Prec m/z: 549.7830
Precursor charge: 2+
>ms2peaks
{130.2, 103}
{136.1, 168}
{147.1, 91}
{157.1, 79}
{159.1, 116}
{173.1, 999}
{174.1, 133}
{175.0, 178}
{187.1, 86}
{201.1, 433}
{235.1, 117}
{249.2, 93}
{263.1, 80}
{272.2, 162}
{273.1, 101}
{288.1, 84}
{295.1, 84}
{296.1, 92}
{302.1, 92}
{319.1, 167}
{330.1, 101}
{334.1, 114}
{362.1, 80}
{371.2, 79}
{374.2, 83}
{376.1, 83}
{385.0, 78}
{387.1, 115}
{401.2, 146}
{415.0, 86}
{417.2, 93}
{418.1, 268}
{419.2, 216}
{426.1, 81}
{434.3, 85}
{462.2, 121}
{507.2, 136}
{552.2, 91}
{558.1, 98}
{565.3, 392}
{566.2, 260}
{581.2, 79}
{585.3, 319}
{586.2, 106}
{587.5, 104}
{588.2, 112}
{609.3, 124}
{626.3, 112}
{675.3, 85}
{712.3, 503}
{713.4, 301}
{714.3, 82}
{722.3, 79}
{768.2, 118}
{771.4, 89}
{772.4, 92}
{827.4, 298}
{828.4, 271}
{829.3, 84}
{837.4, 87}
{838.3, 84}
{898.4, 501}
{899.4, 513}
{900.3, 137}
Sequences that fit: {"SLADFFVSGR": "almost certain, 99%"}
Modified residues: none
Theoretical neutral mass: 1097.5506 Da
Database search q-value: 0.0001
From protein: Na+/solute symporter (Tery_1324, Q116C9)
Protein positions: 30-39
Organism: Trichodesmium erythraeum
Neutral mass: 1097.551 Da
Fragment ions: 157.1 y1-H2O, 173.1 a2, 175.0 y1, 201.1 b2, 272.2 b3, 302.1 y3-NH3, 319.1 y3, 387.1 b4, 401.2 y4-NH3, 418.1 y4, 565.3 y5, 712.3 y6, 713.4 y6 M+1, 827.4 y7, 898.4 y8

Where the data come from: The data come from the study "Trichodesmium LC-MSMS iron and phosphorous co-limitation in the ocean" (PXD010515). Sample from Trichodesmium erythraeum IMS101. The sample: strain: IMS101. Proteins were digested with trypsin. Run on Orbitrap Fusion. MS2 resolution: low (0.5 m/z tolerance).